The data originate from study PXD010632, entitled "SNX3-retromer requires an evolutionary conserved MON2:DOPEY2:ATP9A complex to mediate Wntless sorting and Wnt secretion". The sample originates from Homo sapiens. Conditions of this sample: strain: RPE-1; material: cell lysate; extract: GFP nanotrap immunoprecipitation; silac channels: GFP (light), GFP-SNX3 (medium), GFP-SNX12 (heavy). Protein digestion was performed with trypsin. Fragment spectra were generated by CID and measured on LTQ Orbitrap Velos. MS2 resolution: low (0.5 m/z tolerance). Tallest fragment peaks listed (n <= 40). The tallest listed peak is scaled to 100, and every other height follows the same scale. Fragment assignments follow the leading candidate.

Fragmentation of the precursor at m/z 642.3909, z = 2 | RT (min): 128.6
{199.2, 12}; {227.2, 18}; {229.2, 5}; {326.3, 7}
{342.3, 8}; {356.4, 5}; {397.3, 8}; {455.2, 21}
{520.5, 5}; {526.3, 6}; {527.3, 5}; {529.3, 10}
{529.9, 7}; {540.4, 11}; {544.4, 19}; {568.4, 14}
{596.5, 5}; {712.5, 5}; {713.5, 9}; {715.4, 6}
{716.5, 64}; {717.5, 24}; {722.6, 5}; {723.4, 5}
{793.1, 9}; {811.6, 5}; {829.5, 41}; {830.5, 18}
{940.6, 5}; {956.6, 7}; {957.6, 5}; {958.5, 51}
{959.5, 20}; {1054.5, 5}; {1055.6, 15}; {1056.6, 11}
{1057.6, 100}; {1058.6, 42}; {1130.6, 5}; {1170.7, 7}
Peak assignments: [(397.3, "y(3)"), (544.4, "y(4)"), (716.5, "y(6)"), (829.5, "y(7)"), (958.5, "y(8)"), (1057.6, "y(9)"), (529.3, "y(9)++"), (1170.7, "y(10)"), (227.2, "b(2)"), (326.3, "b(3)"), (455.2, "b(4)"), (568.4, "b(5)"), (526.3, "y(4)-H2O"), (811.6, "y(7)-H2O"), (940.6, "y(8)-H2O"), (520.5, "y(9)-H2O++"), (722.6, "b(7)-H2O"), (199.2, "a(2)"), (540.4, "a(5)"), (712.5, "a(7)"), (717.5, "y(6) isotope"), (830.5, "y(7) isotope"), (959.5, "y(8) isotope"), (1058.6, "y(9) isotope")]
Hits:
#1 ILVELATFLEK[Label:13C(6)15N(2)]	high, 99%
Error: +3.5 ppm
Matched intensity: 82%